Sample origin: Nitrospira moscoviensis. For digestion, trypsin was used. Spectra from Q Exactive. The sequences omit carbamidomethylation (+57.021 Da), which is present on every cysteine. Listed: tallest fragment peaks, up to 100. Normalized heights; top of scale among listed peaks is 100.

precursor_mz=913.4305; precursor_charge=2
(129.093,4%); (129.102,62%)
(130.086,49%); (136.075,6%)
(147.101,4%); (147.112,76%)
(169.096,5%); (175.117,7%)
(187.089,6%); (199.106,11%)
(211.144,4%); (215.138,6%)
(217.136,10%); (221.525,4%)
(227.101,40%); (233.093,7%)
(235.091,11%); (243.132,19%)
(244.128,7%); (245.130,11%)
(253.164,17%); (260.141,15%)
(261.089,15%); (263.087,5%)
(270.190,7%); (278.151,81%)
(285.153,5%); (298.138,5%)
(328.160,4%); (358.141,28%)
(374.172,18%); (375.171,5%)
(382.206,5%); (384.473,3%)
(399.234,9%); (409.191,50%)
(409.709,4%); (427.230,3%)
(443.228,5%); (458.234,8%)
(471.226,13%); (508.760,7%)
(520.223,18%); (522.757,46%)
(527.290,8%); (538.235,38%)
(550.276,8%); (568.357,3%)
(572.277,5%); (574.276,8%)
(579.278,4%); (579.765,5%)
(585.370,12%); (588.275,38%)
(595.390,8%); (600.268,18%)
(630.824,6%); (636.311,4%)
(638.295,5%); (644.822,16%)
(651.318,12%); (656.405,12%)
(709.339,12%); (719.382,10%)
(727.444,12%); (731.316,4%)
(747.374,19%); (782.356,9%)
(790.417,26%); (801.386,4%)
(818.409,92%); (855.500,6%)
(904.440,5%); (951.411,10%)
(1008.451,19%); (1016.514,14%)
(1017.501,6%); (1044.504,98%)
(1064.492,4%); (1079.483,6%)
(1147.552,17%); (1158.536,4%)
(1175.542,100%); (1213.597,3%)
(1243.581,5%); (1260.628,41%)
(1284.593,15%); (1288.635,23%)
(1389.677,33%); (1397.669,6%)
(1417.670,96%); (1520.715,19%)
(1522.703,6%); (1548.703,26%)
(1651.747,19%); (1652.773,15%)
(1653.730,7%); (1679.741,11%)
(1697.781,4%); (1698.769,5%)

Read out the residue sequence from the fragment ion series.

Precursor at m/z 913.4305 and 2+, hence neutral mass 1824.846 Da.

y series, reading in from the C-terminus, initial value water plus a proton (19.018):
y1 147.112: +128.094 = K
y2 278.151: +131.039 = M
y3 409.191: +131.040 = M
y4 538.235: +129.044 = E
y5 651.318: +113.083 = L/I
y6 782.356: +131.038 = M
y8 1008.451: +226.095 = a gap, perhaps E + P
y9 1079.483: +71.032 = A
From the last y ion to the whole peptide (MH+): 746.37 = a gap, left open

b fragments, read from the N-terminus, starting with one proton (1.007):
b2 270.190: +269.183 = a gap, perhaps L/I + R
b3 399.234: +129.044 = E
b4 527.290: +128.056 = Q
b6 747.374: +220.084 = a gap, perhaps G + Y
b7 818.409: +71.035 = A
b9 1044.504: +226.095 = a gap, perhaps E + P
b10 1175.542: +131.038 = M
b11 1288.635: +113.093 = L/I
b12 1417.670: +129.035 = E
b13 1548.703: +131.033 = M
b14 1679.741: +131.038 = M
What remains between the final b ion and the whole peptide (MH+, less water)? 128.10 = K

Together the steps give [269.183 Da]EQ[220.084 Da]A[226.095 Da]MLEMMK, with each open stretch written as its mass. L stands for leucine or isoleucine, which have the same mass.

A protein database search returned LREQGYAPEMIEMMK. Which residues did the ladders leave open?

269.183 = LR (calculated 269.185)
220.084 = GY (calculated 220.085)
226.095 = PE (calculated 226.095)
Calculated mass 1824.857 Da; observed 1824.846 Da.

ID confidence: near certain
Annotation: 129.10 y1-H2O; 130.09 y1-NH3; 136.08 immonium Y; 147.11 y1; 169.10 internal AP; 199.11 internal PE-CO; 215.14 internal IE-CO; 217.14 internal MI-CO; 227.10 internal PE; 233.09 internal EM-CO; 235.09 internal MM-CO; 243.13 internal IE; 245.13 internal MI; 253.16 b2-NH3; 260.14 y2-H2O; 261.09 internal EM; 263.09 internal MM; 270.19 b2; 278.15 y2; 298.14 internal APE; 358.14 internal PEM; 374.17 internal EMI; 382.21 b3-NH3; 399.23 b3; 409.19 y3; 409.71 b7++; 458.23 b8++; 471.23 internal REQG; 520.22 y4-H2O; 522.76 b9++; 527.29 b4; 538.24 y4; 579.77 b10-NH3++; 588.28 b10++; 600.27 internal PEMIE; 636.31 b11-NH3++; 644.82 b11++; 651.32 y5; 709.34 b12++; 719.38 a6; 747.37 b6; 782.36 y6; 790.42 a7; 801.39 b7-NH3; 818.41 b7; 1008.45 y8; 1016.51 a9; 1044.50 b9; 1079.48 y9; 1147.55 a10; 1175.54 b10; 1260.63 a11; 1288.64 b11; 1389.68 a12; 1417.67 b12; 1520.72 a13; 1548.70 b13; 1651.75 a14; 1679.74 b14